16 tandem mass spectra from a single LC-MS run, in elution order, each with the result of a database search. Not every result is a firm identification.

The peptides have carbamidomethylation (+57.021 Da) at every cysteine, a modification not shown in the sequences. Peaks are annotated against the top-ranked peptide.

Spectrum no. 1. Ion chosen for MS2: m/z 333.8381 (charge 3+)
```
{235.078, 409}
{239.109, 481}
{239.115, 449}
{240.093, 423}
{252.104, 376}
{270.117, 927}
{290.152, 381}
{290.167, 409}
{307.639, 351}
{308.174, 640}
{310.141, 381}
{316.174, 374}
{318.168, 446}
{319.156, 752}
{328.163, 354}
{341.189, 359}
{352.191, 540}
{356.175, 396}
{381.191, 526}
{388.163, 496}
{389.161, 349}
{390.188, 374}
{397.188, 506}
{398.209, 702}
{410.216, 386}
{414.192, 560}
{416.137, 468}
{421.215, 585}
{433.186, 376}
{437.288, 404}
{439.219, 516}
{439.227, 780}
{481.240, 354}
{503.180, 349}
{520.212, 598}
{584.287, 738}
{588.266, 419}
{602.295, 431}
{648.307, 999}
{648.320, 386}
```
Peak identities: 398.21: y3; 648.31: y5; 239.12: b2; 352.19: b3; 439.23: b4; 602.30: b5; 381.19: y3-NH3; 421.22: b4-H2O; 584.29: b5-H2O; 328.16: precursor-NH3^3+
Suggested sequence: HTISYHNK
Certainty: leaning, 70%

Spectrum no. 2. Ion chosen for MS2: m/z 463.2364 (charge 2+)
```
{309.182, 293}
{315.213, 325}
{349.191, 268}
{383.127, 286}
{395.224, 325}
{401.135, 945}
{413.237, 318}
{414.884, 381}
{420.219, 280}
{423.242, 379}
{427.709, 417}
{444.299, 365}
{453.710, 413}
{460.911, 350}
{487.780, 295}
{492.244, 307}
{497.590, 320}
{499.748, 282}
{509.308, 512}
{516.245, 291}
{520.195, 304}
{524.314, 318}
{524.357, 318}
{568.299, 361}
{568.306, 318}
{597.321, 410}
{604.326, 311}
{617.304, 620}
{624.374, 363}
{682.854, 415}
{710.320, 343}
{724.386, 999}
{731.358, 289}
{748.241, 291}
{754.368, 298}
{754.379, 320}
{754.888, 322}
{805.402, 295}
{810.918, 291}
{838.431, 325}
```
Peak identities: 395.22: y3; 724.39: y6; 838.43: y7; 401.14: b4-NH3
Suggested sequence: SNSELFTK
Certainty: fairly confident, 90%

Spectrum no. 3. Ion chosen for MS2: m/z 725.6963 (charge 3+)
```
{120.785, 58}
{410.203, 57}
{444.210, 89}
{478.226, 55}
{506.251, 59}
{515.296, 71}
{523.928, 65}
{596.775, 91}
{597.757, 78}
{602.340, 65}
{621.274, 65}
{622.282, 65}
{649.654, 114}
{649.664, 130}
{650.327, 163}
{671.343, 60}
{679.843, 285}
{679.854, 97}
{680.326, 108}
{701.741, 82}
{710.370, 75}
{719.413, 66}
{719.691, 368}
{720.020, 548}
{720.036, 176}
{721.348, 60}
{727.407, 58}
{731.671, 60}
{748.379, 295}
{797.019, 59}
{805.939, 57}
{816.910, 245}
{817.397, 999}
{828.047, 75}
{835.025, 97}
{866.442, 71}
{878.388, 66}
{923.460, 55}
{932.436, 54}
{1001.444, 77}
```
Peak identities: 621.27: y6; 817.40: y8; 506.25: y10^2+; 748.38: y16^2+; 816.91: y17^2+; 866.44: y18^2+; 923.46: y19^2+; 444.21: b4; 680.33: b6; 679.84: b14^2+; 671.34: b14-NH3^2+; 719.69: precursor-H2O^3+; 720.02: precursor-NH3^3+
Suggested sequence: EVTNVHGSGIGLGHPVGCTGAR
Certainty: fairly confident, 90%

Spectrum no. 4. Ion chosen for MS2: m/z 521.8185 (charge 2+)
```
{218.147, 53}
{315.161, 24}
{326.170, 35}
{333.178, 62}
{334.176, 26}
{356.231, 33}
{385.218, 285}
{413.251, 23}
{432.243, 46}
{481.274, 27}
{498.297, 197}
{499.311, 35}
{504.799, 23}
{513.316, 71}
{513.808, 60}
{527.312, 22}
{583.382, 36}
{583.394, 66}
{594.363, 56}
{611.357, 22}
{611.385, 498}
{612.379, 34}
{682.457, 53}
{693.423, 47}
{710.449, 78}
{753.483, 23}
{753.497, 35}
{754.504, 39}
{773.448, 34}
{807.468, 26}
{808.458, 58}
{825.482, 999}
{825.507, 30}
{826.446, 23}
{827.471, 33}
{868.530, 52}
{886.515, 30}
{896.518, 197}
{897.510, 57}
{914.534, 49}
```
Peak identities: 218.15: y2; 333.18: y3; 432.24: y4; 773.45: y7; 886.52: y8; 385.22: b3; 498.30: b4; 611.39: b5; 710.45: b6; 825.48: b7; 413.25: b7^2+; 896.52: b8; 315.16: y3-H2O; 527.31: y5-H2O; 868.53: y8-H2O; 481.27: b4-NH3; 594.36: b5-NH3; 693.42: b6-NH3; 807.47: b7-H2O; 808.46: b7-NH3; 583.39: a5; 682.46: a6
Suggested sequence: RIDIIVDAK
Certainty: confident, 99%

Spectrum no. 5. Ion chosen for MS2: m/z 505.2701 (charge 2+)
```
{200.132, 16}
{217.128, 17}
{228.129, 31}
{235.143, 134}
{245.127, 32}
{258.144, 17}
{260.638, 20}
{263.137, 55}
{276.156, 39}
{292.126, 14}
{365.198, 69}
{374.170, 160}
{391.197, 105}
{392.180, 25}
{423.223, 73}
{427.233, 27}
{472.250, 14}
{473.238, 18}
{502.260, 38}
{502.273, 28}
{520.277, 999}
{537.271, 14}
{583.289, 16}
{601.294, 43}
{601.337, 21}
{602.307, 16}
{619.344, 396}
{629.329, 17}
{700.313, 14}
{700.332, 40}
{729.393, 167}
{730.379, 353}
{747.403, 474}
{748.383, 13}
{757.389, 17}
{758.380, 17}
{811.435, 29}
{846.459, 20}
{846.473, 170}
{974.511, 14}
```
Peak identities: 276.16: y2; 423.22: y3; 520.28: y4; 619.34: y5; 747.40: y6; 846.47: y7; 263.14: b2; 391.20: b3; 258.14: y2-H2O; 601.34: y5-H2O; 729.39: y6-H2O; 730.38: y6-NH3; 365.20: y6-H2O^2+; 245.13: b2-H2O; 374.17: b3-NH3; 473.24: b4-NH3; 235.14: a2
Suggested sequence: YVQVPFEK
Certainty: confident, 99%

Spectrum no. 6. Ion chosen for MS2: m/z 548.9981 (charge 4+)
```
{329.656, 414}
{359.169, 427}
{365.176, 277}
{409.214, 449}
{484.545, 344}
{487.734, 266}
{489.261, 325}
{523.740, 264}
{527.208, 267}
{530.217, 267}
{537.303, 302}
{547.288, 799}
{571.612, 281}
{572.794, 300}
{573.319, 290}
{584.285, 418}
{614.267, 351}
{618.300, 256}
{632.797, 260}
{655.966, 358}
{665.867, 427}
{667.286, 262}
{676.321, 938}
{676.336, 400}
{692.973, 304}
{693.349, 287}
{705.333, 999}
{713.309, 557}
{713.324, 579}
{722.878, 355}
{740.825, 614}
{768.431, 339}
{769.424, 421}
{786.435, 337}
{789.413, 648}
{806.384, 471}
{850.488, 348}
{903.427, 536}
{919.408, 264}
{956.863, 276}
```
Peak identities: 547.29: y4; 676.32: y5; 789.41: y6; 667.29: y11^2+; 740.83: y12^2+; 584.29: b5; 713.32: b6; 329.66: y5-H2O^2+; 530.22: internal EEDR
Suggested sequence: VEAHFEFNADEDIEEDRK
Certainty: fairly confident, 90%

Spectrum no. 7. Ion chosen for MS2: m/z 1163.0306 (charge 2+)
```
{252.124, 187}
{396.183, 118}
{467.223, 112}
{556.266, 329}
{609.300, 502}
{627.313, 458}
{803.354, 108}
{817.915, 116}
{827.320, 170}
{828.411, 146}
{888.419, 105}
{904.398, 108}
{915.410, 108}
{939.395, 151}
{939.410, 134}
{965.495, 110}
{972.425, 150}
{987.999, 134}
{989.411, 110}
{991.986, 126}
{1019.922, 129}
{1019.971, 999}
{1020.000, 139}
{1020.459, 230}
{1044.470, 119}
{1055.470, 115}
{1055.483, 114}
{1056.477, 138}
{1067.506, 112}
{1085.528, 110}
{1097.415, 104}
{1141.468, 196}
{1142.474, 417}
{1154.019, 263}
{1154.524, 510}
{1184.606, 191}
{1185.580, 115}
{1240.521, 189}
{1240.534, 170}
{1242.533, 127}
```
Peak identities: 939.41: y8; 1141.47: y10; 1240.53: y11; 1019.97: y21^2+; 1055.48: y22^2+; 556.27: b7; 627.31: b8; 915.41: b12; 972.43: b13; 1085.53: b14; 1184.61: b15; 467.22: b6-H2O; 609.30: b8-H2O; 1067.51: b14-H2O; 1154.02: precursor-H2O^2+; 1154.52: precursor-NH3^2+
Suggested sequence: GGTAPTAASSGGGIVSDLSCQSCGK
Certainty: fairly confident, 90%

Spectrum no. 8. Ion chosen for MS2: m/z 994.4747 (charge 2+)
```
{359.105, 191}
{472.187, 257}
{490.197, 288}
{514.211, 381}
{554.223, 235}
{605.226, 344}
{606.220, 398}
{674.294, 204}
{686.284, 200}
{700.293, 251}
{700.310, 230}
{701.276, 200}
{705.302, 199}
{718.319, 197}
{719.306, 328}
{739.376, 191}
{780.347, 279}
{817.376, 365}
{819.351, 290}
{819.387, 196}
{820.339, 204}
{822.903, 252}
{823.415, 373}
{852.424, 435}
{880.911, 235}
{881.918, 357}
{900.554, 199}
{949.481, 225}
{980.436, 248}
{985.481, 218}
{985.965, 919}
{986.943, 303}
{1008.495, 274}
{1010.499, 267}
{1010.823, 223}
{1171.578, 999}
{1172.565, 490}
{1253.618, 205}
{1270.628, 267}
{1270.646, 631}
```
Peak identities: 852.42: y7; 1008.50: y9; 1171.58: y10; 1270.65: y11; 822.90: y14^2+; 605.23: b5; 718.32: b6; 817.38: b7; 980.44: b8; 1253.62: y11-NH3; 700.29: b6-H2O; 985.48: precursor-H2O^2+; 985.97: precursor-NH3^2+; 490.20: internal IDCT
Suggested sequence: DIDCTIVYGVNNDAYKK
Certainty: fairly confident, 90%

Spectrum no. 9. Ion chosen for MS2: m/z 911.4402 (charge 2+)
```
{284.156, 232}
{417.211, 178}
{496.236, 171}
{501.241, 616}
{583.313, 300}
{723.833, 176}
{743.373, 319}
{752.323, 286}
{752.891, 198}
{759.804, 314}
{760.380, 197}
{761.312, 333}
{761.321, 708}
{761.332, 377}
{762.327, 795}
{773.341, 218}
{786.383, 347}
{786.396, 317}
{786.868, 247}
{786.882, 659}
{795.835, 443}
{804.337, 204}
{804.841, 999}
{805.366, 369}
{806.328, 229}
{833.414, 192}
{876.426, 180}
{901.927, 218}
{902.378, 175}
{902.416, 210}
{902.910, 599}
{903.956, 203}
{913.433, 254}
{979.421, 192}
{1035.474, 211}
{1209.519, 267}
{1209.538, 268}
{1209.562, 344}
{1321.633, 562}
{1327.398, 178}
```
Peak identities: 1321.63: y11; 786.38: y13^2+; 501.24: b4; 743.37: b6; 1035.47: b8; 902.42: precursor-H2O^2+; 902.91: precursor-NH3^2+
Suggested sequence: SYHLIEEYNLDNPSK
Certainty: fairly confident, 90%

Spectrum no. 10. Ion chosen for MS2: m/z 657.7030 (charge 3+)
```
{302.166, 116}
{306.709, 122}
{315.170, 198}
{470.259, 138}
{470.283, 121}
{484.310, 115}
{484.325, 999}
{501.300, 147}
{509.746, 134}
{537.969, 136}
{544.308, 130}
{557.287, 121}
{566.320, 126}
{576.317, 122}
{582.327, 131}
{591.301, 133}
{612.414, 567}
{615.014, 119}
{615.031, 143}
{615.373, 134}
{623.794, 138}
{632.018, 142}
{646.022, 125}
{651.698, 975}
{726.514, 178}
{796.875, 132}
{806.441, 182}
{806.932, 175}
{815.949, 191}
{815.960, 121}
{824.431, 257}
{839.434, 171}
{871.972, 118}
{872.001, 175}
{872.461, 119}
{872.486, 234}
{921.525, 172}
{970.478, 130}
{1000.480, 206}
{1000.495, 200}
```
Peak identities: 484.33: y4; 612.41: y5; 306.71: y5^2+; 872.00: y14^2+; 921.53: y15^2+; 470.26: b4; 970.48: b8; 623.79: b10^2+; 806.44: y13-H2O^2+; 806.93: y13-NH3^2+; 824.43: b7-NH3; 651.70: precursor-H2O^3+
Suggested sequence: EVLQNKEEFEIKPVIR
Certainty: fairly confident, 90%

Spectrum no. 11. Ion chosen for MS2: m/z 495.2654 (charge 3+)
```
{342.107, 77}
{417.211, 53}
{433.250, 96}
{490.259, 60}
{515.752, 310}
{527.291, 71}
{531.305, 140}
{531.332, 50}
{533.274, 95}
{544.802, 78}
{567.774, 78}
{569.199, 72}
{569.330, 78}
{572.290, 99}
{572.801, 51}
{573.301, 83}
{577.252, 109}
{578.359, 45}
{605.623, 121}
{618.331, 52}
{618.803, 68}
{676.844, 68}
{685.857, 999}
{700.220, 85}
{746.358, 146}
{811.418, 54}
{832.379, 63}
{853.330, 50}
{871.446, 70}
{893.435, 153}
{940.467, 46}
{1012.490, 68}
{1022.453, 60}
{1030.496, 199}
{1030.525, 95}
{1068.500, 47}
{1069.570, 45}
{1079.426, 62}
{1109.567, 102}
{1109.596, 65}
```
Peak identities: 746.36: y8; 893.44: y9; 1030.50: y10; 515.75: y10^2+; 572.29: y11^2+; 685.86: y14^2+; 1109.57: b12; 1012.49: y10-H2O; 676.84: y14-H2O^2+
Suggested sequence: IGAVLHFEGAGGIDK
Certainty: fairly confident, 90%

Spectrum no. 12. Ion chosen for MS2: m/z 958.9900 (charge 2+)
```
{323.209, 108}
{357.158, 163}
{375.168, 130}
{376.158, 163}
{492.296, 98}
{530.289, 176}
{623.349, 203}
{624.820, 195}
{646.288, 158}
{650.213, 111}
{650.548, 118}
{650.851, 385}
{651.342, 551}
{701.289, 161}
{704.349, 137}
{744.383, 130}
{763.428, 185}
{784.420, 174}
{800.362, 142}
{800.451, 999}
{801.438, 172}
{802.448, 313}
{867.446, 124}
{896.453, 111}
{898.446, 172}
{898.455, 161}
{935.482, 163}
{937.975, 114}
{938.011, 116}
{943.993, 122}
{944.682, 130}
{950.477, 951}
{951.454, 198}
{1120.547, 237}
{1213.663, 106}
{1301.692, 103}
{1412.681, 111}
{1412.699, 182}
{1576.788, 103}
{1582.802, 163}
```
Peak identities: 800.45: y6; 1213.66: y10; 650.85: y11^2+; 375.17: b4; 898.46: y7-NH3; 1412.70: y12-NH3; 1582.80: y14-NH3; 357.16: b4-H2O; 950.48: precursor-NH3^2+
Suggested sequence: SVMGLESQIGDCIVRPR
Certainty: fairly confident, 90%

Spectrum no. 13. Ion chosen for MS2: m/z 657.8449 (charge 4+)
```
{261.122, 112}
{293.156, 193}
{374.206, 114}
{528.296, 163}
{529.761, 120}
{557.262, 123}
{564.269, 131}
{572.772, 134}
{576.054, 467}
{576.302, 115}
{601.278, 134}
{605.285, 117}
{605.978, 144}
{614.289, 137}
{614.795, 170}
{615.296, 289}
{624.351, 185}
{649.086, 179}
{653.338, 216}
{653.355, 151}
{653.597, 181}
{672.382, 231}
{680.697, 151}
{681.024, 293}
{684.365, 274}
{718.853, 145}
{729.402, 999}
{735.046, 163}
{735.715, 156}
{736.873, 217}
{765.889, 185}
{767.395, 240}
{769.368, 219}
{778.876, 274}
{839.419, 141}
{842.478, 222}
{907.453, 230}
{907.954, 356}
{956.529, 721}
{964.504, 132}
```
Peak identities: 672.38: y5; 729.40: y6; 842.48: y7; 956.53: y8; 528.30: y9^2+; 907.45: y17^2+; 680.70: y19^3+; 735.05: y20^3+; 767.40: y21^3+; 684.37: b6-H2O; 778.88: b15-NH3^2+; 653.34: precursor-H2O^4+; 653.60: precursor-NH3^4+; 261.12: internal PY; 374.21: internal PYI; 624.35: internal PYIIH; 907.95: y17^2+ M+1
Suggested sequence: QTVPYIIHFGGDGSTVNIGHQFLK
Certainty: fairly confident, 90%

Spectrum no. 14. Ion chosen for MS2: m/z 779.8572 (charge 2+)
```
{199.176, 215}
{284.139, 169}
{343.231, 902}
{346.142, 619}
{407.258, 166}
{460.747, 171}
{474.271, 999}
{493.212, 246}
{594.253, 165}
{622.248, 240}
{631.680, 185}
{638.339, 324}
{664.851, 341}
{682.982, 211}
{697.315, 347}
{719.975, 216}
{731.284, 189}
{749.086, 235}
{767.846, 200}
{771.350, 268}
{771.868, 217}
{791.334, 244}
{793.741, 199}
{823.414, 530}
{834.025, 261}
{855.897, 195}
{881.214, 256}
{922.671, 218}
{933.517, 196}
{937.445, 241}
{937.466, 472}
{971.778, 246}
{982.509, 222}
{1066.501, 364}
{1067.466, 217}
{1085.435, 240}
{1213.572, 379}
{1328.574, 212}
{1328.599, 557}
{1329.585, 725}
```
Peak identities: 343.23: y3; 474.27: y4; 823.41: y6; 937.47: y7; 1066.50: y8; 1213.57: y9; 1328.60: y10; 346.14: b3; 493.21: b4; 622.25: b5; 1085.44: b8; 594.25: a5; 771.35: precursor-NH3^2+
Suggested sequence: MVDFENWYMPVK
Certainty: confident, 99%

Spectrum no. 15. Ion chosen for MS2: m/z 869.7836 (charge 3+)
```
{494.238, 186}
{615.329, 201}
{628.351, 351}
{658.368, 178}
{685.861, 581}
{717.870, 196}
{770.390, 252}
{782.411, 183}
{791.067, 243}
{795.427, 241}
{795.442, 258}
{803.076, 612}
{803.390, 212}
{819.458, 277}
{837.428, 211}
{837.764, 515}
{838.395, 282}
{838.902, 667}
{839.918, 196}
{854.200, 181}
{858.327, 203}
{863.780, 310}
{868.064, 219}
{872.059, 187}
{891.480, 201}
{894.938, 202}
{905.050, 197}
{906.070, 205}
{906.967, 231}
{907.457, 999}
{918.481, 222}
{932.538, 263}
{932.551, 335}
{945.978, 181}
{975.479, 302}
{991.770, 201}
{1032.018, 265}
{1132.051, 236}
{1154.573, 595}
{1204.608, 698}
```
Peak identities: 819.46: y7; 932.55: y8; 628.35: y10^2+; 685.86: y11^2+; 906.97: y15^2+; 975.48: y16^2+; 1032.02: y17^2+; 1154.57: y20^2+; 803.08: y21^3+; 658.37: b7; 795.44: b8; 838.40: b15^2+; 894.94: b16^2+; 1132.05: b20^2+; 863.78: precursor-H2O^3+
Suggested sequence: VTVGSTLHPMVDDHWITMIEVVK
Certainty: fairly confident, 90%

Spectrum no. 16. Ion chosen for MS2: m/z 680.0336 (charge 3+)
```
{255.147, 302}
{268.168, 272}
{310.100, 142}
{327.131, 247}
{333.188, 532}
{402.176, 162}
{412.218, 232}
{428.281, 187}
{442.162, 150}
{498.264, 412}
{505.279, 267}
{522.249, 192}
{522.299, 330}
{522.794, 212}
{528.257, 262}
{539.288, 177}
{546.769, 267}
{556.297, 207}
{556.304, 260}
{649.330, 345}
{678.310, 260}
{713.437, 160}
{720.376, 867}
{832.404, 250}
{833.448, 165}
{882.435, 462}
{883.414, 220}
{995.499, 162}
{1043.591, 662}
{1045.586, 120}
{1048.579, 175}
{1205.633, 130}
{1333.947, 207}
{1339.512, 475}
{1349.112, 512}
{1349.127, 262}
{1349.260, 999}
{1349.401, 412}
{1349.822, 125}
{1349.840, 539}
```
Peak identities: 333.19: y2; 505.28: y4; 649.33: y6; 720.38: y7; 833.45: y8; 1043.59: y10; 522.30: y10^2+; 556.30: b5; 882.44: b8; 995.50: b9; 1205.63: b11; 327.13: internal DPN
Suggested sequence: VIDIDPNDIPLIASGATWK
Certainty: fairly confident, 90%

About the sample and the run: Sample organism: Candidatus Lokiarchaeum ossiferum. Sample details: material: formaldehyde-crosslinked cell lysate; treatment: anti-Lokiactin antibody pull-down; extract: immunoprecipitation, on-bead digest. Proteins were subjected to digestion with trypsin. Instrument: timsTOF HT.